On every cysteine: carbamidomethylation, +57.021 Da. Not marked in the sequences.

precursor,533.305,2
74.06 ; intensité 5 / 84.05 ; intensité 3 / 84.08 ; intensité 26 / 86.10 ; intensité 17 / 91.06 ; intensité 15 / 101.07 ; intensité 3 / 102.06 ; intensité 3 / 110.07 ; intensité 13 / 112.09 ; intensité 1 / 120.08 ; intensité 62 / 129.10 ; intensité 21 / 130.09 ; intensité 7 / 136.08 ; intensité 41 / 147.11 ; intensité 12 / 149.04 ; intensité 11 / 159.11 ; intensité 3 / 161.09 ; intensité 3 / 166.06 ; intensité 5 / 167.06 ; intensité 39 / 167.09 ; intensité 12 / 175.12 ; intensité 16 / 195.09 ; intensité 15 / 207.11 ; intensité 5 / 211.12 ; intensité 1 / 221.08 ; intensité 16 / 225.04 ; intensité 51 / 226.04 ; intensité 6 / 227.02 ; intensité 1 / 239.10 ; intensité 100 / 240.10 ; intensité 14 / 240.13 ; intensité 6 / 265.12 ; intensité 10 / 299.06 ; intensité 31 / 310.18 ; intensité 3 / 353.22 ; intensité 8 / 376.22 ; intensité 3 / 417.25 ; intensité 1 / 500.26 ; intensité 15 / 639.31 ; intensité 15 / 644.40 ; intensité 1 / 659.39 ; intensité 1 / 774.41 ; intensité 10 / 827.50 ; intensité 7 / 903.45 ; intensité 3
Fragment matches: y1+ +K 147.11, y3+ +TQ 376.22, y8+ 827.50, y1-H2O+ 129.10, y1-NH3+ 130.09, a1+ 74.06, a2+ 211.12, imm Q-NH3 84.05, imm K-NH3 84.08, imm L/I 86.10, imm Q 101.07, imm H 110.07
Top candidate: THPAALVTQK (fairly high)
Modified residues: none
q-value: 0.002
Residues the ladder does not order: T1-H2, P3-V7, T8-Q9

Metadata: Source species: Arabidopsis thaliana. For digestion, trypsin was used. The instrument was Q Exactive.